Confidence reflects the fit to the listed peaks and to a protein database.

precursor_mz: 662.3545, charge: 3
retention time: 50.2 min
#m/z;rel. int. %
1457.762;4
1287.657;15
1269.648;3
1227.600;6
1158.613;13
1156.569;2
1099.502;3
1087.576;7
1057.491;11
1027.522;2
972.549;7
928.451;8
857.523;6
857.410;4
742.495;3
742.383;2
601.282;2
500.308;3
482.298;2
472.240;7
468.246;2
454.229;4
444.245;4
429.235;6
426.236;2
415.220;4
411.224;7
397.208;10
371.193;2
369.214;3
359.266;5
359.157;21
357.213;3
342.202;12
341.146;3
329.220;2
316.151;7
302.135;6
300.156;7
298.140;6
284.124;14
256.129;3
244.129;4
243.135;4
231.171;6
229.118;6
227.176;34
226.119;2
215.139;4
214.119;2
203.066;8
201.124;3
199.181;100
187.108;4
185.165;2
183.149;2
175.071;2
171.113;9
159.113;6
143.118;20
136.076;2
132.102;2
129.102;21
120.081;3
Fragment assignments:
m/z 132.102: y1
m/z 143.118: GI-CO internal
m/z 159.113: SV-CO internal
m/z 171.113: GI internal
m/z 175.071: DS-CO internal
m/z 187.108: SV internal
m/z 199.181: a2
m/z 201.124: LD-CO internal
m/z 203.066: DS internal
m/z 215.139: IE-CO internal
m/z 226.119: SVG-H2O internal
m/z 227.176: b2
m/z 229.118: LD internal
m/z 231.171: y2
m/z 243.135: IE internal
m/z 244.129: SVG internal
m/z 284.124: DSV-H2O internal
m/z 298.140: LDS-H2O internal
m/z 300.156: GIE internal
m/z 302.135: DSV internal
m/z 316.151: LDS internal
m/z 342.202: b3
m/z 357.213: SVGI internal
m/z 359.157: DSVG internal
m/z 359.266: y3
m/z 371.193: GIEA internal
m/z 411.224: b4-H2O
m/z 415.220: LDSV internal
m/z 429.235: b4
m/z 742.495: y6
m/z 857.523: y7
m/z 972.549: y8
m/z 1087.576: y9
m/z 1158.613: y10
m/z 1269.648: y11-H2O
m/z 1287.657: y11
m/z 1457.762: y13
Leading candidate: ILDSVGIEADDDRLNKVI, 0.99
Mods: none
Formula: C85H145N23O31
Theoretical neutral mass: 1984.0477 Da
Explained intensity: 76%
Bonds covered: 13 of 17
Protein match: Large ribosomal subunit protein P2 (RPLP2, P05387)
Organism: Homo sapiens
Observed mass: 1984.042 Da
Order not fixed by the main ion series: G6-I7, R13-N15

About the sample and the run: Sample source (organism): Homo sapiens. Sample details: clinical group: histologically normal; time: adult; material: B cells; extract: basic reversed-phase peptide fractionation; method: basic reversed-phase fractionation, LTQ Orbitrap Velos; fraction: 24. The fragments were produced by HCD.